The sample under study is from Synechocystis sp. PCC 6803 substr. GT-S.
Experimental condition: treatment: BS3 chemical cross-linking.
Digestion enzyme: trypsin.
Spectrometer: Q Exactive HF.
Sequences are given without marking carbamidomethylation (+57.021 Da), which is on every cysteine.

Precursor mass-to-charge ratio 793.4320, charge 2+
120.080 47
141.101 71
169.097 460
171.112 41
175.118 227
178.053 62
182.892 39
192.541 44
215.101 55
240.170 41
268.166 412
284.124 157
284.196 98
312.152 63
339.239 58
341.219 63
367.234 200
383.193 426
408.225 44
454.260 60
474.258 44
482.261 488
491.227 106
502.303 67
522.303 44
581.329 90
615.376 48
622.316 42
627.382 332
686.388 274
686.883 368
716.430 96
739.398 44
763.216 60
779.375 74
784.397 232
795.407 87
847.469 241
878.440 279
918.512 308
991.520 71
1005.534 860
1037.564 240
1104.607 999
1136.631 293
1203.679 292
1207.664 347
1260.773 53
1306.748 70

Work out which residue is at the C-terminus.
Arginine, written R.

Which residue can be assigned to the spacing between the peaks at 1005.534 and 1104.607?
Gap: 99.073 | Match: valine (V) | Residue mass: 99.068

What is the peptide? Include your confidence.
1. VDPAVVSAMTLIVDR (very high, 99%)

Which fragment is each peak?
int PA-28 (141.101), int PA (169.097), int AV (171.112), y1 (175.118), b2 (215.101), int PAV (268.166), int DPA (284.124), b3 (312.152), int PAVV (367.234), b4 (383.193), b5 (482.261), y4 (502.303), b6 (581.329), y5 (615.376), y13^2+ (686.388), y6 (716.430), b8 (739.398), y7 (847.469), y8 (918.512), y9 (1005.534), y10 (1104.607), y11 (1203.679)

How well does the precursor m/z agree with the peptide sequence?
With a calculated m/z of 793.4345, the error comes to -3.2 ppm.